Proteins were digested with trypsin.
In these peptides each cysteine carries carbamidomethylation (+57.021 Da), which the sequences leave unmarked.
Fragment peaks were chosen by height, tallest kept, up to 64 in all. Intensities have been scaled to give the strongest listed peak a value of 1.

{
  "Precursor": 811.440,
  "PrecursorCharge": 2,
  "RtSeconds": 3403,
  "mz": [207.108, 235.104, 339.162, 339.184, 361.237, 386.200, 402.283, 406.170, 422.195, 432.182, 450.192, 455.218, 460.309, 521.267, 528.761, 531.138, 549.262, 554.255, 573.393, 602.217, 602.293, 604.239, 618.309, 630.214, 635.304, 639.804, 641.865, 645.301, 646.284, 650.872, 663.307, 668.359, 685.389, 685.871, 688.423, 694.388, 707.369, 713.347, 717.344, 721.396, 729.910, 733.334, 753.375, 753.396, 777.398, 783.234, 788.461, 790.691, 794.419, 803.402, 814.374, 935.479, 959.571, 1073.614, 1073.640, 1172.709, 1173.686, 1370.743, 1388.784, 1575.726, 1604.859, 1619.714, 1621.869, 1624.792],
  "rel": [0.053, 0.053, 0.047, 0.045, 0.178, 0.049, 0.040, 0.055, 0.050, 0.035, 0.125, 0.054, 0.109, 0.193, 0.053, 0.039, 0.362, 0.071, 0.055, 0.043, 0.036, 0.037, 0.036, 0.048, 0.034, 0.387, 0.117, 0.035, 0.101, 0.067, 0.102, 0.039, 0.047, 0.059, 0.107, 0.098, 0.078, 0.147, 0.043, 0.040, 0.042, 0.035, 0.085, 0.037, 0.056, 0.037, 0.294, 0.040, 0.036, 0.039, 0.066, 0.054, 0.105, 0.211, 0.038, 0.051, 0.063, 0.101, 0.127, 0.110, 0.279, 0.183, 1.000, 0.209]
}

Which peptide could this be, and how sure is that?
1. YASQVNGLTDIVLTK - confident, 99%

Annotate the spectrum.
207.108 a2+; 235.104 b2+; 361.237 y3+; 386.200 ASQV internal; 432.182 b4-H2O+; 450.192 b4+; 460.309 y4+; 521.267 a5+; 549.262 b5+; 573.393 y5+; 641.865 y12-H2O++; 645.301 b6-H2O+; 646.284 b6-NH3+; 650.872 y12++; 663.307 b6+; 685.389 y13-H2O++; 685.871 y13-NH3++; 688.423 y6+; 694.388 y13++; 721.396 y14-NH3++; 729.910 y14++; 959.571 y9+; 1073.614 y10+; 1370.743 y13-NH3+; 1621.869 prec+

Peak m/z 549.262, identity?
m/z 549.262 is identified as b5+, representing the first 5 residues (YASQV), charge 1+.

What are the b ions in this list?
b2, b4, b5 and b6.